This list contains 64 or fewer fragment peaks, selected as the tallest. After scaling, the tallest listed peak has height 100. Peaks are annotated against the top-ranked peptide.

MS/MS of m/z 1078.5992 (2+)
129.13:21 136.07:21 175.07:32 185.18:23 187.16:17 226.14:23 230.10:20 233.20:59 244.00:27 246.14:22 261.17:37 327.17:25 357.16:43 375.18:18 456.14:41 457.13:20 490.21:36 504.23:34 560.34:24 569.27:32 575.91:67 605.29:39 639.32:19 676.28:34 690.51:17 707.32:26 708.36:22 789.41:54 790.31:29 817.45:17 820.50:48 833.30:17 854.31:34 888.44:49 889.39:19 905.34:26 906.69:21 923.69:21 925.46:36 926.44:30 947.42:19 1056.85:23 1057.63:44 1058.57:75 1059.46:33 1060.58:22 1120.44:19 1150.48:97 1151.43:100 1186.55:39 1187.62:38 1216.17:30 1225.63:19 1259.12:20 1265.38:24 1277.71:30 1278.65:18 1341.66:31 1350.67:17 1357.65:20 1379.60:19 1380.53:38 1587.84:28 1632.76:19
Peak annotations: 1058.57 (y12); 789.41 (y9); 888.44 (y10); 456.14 (b4); 1186.55 (y13); 605.29 (y7); 676.28 (y8); 504.23 (y6); 1059.46 (y12 iso1); 569.27 (b5); 790.31 (y9 iso1); 1587.84 (y16); 327.17 (b3); 185.18 (a2); 246.14 (y2); 129.13 (y1-H2O); 906.69 (y18-H2O++); 1357.65 (y14); 889.39 (y10 iso1); 1350.67 (b12-NH3)
Possible identities: {"VINELTEK[Carbamyl]QGIVLATGGGSVK": "90%"}
Chemical formula: C93H162N26O32
Precursor error: -0.5 ppm
Explained intensity: 32%
Backbone bonds with an ion: 12 of 20
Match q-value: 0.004
Measured neutral mass: 2155.184 Da
Order not shown by the fragments: V1-N3, T6-E7, G10-I11, G16-S19, V20-K21

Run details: The protease here was trypsin. The peptide ions were fragmented by HCD; the mass spectrometer was Orbitrap Fusion. Fragment masses are of low resolution, good to about 0.5 m/z.